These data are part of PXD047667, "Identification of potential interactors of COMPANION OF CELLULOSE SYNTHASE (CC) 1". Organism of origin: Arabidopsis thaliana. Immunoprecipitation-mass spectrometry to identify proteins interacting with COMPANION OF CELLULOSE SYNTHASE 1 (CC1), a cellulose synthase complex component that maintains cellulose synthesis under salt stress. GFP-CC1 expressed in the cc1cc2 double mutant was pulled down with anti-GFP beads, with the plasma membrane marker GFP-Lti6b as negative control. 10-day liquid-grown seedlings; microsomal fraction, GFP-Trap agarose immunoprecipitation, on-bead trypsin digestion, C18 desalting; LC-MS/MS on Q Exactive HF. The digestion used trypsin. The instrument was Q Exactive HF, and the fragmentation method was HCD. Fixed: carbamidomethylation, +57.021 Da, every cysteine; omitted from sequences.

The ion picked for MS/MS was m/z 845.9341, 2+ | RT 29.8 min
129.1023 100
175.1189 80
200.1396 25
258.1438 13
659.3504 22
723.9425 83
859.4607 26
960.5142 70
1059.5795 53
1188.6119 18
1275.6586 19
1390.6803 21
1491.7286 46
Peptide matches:
* AKTDSEVTSLAASSPAR [very strong]
PTMs: none; Monoisotopic mass: 1689.8533 Da; Error: +0.2 ppm; Bond coverage: 9 of 16; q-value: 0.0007; Neutral mass: 1689.854 Da; Stretches of unproven order: A1-K2, S9-L10, A11-A16
Fragment ions: 175.1189 = y1; 200.1396 = b2; 659.3504 = y7; 859.4607 = y9; 960.5142 = y10; 1059.5795 = y11; 1188.6119 = y12; 1275.6586 = y13; 1390.6803 = y14; 1491.7286 = y15